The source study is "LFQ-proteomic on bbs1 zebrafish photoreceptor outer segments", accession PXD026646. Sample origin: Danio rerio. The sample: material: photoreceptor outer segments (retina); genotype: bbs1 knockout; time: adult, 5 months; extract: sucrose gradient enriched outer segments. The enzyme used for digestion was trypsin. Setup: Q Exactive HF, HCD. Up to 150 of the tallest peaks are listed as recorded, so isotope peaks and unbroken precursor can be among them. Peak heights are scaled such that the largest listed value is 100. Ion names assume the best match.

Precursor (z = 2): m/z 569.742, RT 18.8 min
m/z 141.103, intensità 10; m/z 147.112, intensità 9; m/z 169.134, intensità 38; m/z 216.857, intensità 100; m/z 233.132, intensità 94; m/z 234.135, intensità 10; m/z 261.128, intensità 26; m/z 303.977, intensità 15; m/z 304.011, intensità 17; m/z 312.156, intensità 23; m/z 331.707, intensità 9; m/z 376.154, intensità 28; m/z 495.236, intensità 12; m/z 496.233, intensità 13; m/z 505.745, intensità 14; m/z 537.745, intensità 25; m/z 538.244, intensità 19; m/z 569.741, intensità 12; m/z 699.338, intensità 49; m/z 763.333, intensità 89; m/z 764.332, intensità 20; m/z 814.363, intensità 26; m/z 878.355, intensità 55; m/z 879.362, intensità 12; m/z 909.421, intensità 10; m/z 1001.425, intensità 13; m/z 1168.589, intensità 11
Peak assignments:
- y1 +K, 147.112
- y6, 763.333
- y7 +D, 878.355
- y8^2+ +I, 496.233
- b2 +M(+15.99)I, 261.128
- b3 +D, 376.154
- y7-CH4SO, 814.363
- b3-CH4SO, 312.156
- a2, 233.132
- precursor-CH4SO^2+, 537.745
- precursor^2+, 569.741
- a2 M+1, 234.135
- precursor-CH4SO^2+ M+1, 538.244
- y6 M+1, 764.332
- y7 M+1, 879.362
Top candidate: M(+15.99)IDPNM(+15.99)EEK (98%)
Bonds covered: 4 of 8
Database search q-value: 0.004
Protein match: Regulator of G-protein signaling 9 (rgs9b, A0A8M9PWJ6)
Location: 211-219
Protein's organism: Danio rerio
Observed mass: 1137.469 Da